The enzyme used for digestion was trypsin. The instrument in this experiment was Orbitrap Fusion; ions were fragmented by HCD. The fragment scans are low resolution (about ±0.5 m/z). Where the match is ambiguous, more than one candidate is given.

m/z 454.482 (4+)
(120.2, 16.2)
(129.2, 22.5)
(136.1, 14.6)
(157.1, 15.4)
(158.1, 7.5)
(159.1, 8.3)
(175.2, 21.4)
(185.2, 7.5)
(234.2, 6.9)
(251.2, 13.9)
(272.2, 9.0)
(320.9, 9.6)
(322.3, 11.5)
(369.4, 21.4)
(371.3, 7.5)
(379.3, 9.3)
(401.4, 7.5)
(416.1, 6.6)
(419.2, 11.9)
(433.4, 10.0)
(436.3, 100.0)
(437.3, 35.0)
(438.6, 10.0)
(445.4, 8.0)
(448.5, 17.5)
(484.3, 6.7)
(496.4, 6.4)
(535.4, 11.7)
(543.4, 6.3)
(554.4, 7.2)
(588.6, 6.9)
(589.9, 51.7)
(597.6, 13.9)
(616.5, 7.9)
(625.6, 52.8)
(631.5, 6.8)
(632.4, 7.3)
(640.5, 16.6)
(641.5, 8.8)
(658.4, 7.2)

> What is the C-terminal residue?
Arginine, i.e. R.

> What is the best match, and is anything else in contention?
NKDKYVGVSSDSVGGFR, very strong

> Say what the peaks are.
120.2 (imm F), 136.1 (imm Y), 157.1 (y1-H2O), 175.2 (y1), 322.3 (y2), 369.4 (y7²⁺), 379.3 (y3), 419.2 (y4-NH3), 436.3 (y4), 437.3 (y4 13C), 496.4 (b9²⁺), 535.4 (y5), 597.6 (b11²⁺)

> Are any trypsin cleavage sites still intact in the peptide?
The sequence shows 2: after K2 and K4.

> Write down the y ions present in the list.
y1, y2, y3, y4, y5 and y7.